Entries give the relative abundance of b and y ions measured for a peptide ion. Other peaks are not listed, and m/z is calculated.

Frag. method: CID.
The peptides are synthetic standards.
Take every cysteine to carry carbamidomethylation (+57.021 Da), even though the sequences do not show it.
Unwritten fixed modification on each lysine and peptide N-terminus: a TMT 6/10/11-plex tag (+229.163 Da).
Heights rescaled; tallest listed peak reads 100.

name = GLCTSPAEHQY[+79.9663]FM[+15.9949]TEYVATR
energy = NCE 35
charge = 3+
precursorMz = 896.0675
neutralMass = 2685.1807
#peak_mz,I,Ion
276.1666,3,y2
287.1917,5,b1
347.2037,13,y3
400.2757,6,b2
420.2165,1,y7 2+
446.2722,12,y4
560.3064,11,b3
567.2684,4,y9 2+
591.7924,56,b9 2+
609.3355,35,y5
655.8217,72,b10 2+
661.3541,22,b4
688.7833,7,y10 2+
738.3781,19,y6
748.3861,58,b5
752.8126,12,y11 2+
777.3365,81,b11 2+
821.3420,76,y12 2+
839.4258,37,y7
845.4388,33,b6
850.8707,31,b12 2+
885.8633,13,y13 2+
916.4760,31,b7
921.3818,17,y14 2+
924.3884,23,b13 2+
969.9083,21,y15 2+
974.9122,2,b14 2+
986.4612,22,y8
1013.4243,13,y16 2+
1039.4336,36,b15 2+
1045.5186,100,b8
1063.9481,7,y17 2+
1120.9652,30,b16 2+
1133.5295,34,y9
1143.9634,5,y18 2+
1170.4994,29,b17 2+
1182.5775,38,b9
1200.5055,11,y19 2+
1206.0179,9,b18 2+
1256.5417,18,b19 2+
1310.6361,2,b10
1376.5592,23,y10
1504.6178,4,y11
1553.6658,2,b11
1641.6768,3,y12

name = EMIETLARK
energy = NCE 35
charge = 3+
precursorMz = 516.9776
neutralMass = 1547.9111
#peak_mz,I,Ion
188.6415,1,y1 2+
302.2106,2,y3 2+
359.2128,9,b1
376.2757,17,y1
409.2765,100,y5 2+
473.7978,3,y6 2+
490.2533,8,b2
530.3398,3,y7 2+
587.3286,15,b8 2+
603.3373,12,b3
732.3799,38,b4
833.4276,11,b5
946.5117,2,b6
1017.5488,1,b7

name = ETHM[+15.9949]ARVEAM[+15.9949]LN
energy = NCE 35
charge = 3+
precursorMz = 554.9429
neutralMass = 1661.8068
#peak_mz,I,Ion
246.1448,4,y2
299.1633,1,b3 2+
359.2128,1,b1
372.6810,1,b4 2+
393.1802,2,y3
424.7184,1,y7 2+
460.2605,2,b2
464.2173,2,y4
486.2502,2,b6 2+
533.7546,24,y9 2+
535.7844,4,b7 2+
597.3194,1,b3
600.3057,8,b8 2+
635.8242,6,b9 2+
652.8079,2,y11 2+
709.3419,91,b10 2+
765.8839,100,b11 2+

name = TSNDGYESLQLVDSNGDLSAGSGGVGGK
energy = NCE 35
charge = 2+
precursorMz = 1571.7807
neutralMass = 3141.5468
#peak_mz,I,Ion
490.3187,14,y3
532.2928,4,b3
589.3871,9,y4
646.4086,10,y5
647.3198,100,b4
703.4300,17,y6
704.3412,9,b5
790.4620,19,y7
803.8972,1,y16 2+
847.4835,31,y8
867.4046,19,b6
918.5206,14,y9
996.4471,23,b7
1005.5526,23,y10
1083.4792,20,b8
1118.6367,77,y11
1196.5632,17,b9
1233.6637,6,y12
1290.6851,13,y13
1324.6218,29,b10
1404.7280,7,y14
1406.6754,7,y27 2+
1437.7059,17,b11
1491.7600,79,y15
1536.7743,27,b12
1606.7870,24,y16
1651.8013,40,b13
1705.8555,9,y17
1738.8333,1,b14
1818.9395,6,y18
1852.8762,3,b15
1909.8977,1,b16
1946.9980,3,y19

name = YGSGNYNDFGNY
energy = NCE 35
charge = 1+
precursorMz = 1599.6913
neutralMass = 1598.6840
#peak_mz,I,Ion
537.2870,3,b3
594.3085,2,b4
708.3514,9,b5
871.4147,9,b6
985.4577,14,b7
1100.4846,100,b8
1207.4651,4,y11
1247.5530,22,b9
1304.5745,11,b10
1418.6174,32,b11

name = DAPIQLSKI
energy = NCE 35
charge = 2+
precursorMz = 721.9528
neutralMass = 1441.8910
#peak_mz,I,Ion
345.1971,67,b1
409.2709,3,y5 2+
416.2343,56,b2
489.3598,12,y2
513.2870,10,b3
514.3393,10,y7 2+
549.8578,10,y8 2+
576.3918,36,y3
626.3711,24,b4
656.4055,100,b8 2+
689.4759,64,y4
754.4297,28,b5
817.5345,14,y5
867.5137,19,b6
930.6185,7,y6
954.5458,7,b7
1027.6713,93,y7
1098.7084,49,y8

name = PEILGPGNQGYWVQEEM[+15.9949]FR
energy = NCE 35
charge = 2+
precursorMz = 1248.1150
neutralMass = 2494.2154
#peak_mz,I,Ion
456.2656,67,b2
569.3496,67,b3
682.4337,100,b4
739.4551,67,b5
1007.5723,17,b8
1135.6309,33,b9
1140.5143,17,y8
1355.7157,17,b11
1360.5990,17,y10
1541.7950,17,b12
1640.8634,33,b13
1756.7748,33,y14
1813.7963,67,y15
1926.8802,17,y16

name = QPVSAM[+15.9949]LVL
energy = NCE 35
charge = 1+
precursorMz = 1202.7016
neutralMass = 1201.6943
#peak_mz,I,Ion
358.2288,6,b1
455.2816,2,b2
554.3500,15,b3
641.3820,10,b4
712.4191,17,b5
748.4274,13,y7
845.4801,23,y8
859.4545,16,b6
972.5386,41,b7
1071.6069,100,b8

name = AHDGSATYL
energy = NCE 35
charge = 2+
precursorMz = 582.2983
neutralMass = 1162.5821
#peak_mz,I,Ion
295.1652,23,y2
349.1770,10,b5 2+
384.6955,27,b6 2+
396.2129,7,y3
435.2194,100,b7 2+
438.2662,10,b2
516.7510,60,b8 2+
553.2932,17,b3
554.2820,10,y5
610.3146,3,b4
697.3467,10,b5
768.3838,33,b6
869.4315,40,b7

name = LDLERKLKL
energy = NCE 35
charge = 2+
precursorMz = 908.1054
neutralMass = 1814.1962
#peak_mz,I,Ion
343.2543,3,b1
458.2812,13,b2
489.3598,6,y2
558.4051,17,y5 2+
571.3653,3,b3
602.4438,4,y3
607.3871,2,b6 2+
622.9264,8,y6 2+
663.9291,6,b7 2+
679.4684,100,y7 2+
700.4079,10,b4
736.9819,12,y8 2+
842.5580,63,b8 2+
856.5090,4,b5
959.7018,7,y4
1115.8029,12,y5
1213.7668,2,b6
1244.8455,2,y6
1326.8510,5,b7
1357.9296,10,y7
1472.9564,3,y8

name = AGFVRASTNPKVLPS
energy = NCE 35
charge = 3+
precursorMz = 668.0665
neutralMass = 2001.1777
#peak_mz,I,Ion
203.1026,6,y2
380.7370,6,b5 2+
505.2972,12,b3
567.3169,29,b9 2+
586.3478,35,y9 2+
604.3656,12,b4
794.4722,29,b11 2+
822.9854,65,y13 2+
844.0064,71,b12 2+
851.4961,24,y14 2+
869.5658,18,y6
900.5485,100,b13 2+

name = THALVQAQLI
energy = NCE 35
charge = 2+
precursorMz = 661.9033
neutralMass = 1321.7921
#peak_mz,I,Ion
373.2445,1,y3
376.2368,1,b5 2+
440.2661,7,b6 2+
444.2816,1,y4
468.2768,1,b2
475.7847,9,b7 2+
539.8140,89,b8 2+
572.3402,3,y5
596.3560,100,b9 2+
652.3979,9,b4
751.4664,11,b5
879.5250,6,b6
950.5621,6,b7
1078.6206,2,b8

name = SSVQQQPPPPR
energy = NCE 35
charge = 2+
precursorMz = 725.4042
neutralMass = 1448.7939
#peak_mz,I,Ion
272.1717,5,y2
317.2022,8,b1
369.2245,14,y3
404.2343,14,b2
466.2773,19,y4
503.3027,23,b3
523.7907,2,y9 2+
563.3300,95,y5
631.3613,22,b4
691.3886,13,y6
759.4199,28,b5
819.4471,10,y7
887.4784,100,b6
947.5057,18,y8
984.5312,11,b7
1046.5741,8,y9
1081.5840,6,b8
1133.6062,13,y10
1178.6367,1,b9
1275.6895,2,b10